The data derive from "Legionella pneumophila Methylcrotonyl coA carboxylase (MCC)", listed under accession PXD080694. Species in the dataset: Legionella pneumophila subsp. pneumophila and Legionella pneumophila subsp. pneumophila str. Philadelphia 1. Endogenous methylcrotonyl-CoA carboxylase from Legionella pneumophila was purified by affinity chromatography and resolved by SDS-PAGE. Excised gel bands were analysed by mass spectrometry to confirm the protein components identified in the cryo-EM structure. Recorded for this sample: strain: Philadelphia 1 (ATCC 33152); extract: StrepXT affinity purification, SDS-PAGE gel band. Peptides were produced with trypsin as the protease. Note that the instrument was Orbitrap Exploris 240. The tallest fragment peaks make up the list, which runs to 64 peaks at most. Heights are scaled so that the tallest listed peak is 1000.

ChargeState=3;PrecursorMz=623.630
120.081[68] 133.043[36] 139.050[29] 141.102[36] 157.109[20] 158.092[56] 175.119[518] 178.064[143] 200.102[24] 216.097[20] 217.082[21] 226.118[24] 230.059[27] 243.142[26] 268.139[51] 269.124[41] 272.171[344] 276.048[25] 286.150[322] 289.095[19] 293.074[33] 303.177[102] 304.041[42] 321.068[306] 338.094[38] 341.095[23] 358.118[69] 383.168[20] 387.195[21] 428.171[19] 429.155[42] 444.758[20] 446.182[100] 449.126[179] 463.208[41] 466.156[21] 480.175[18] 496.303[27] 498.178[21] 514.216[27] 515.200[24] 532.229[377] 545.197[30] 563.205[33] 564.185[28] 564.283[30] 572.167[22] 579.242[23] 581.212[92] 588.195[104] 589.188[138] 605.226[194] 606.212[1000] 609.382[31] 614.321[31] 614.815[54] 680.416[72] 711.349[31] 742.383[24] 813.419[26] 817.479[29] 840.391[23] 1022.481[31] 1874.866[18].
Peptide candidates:
* K(cam)YSQFESEAQNIDPR (60%)
* (cam)-KYSQFESEAQNIDPR (10%)
* another sequence or form (30%)
Same sequence; the site is what is uncertain.
Neutral mass: 1867.868 Da
Peak annotations for the leading candidate: 175.119 [y1], 272.171 [y2], 387.195 [y3], 614.321 [y5], 742.383 [y6], 813.419 [y7], 564.283 [b4], 711.349 [b5], 840.391 [b6], 157.109 [y1-H2O], 158.092 [y1-NH3], 120.081 [immonium F]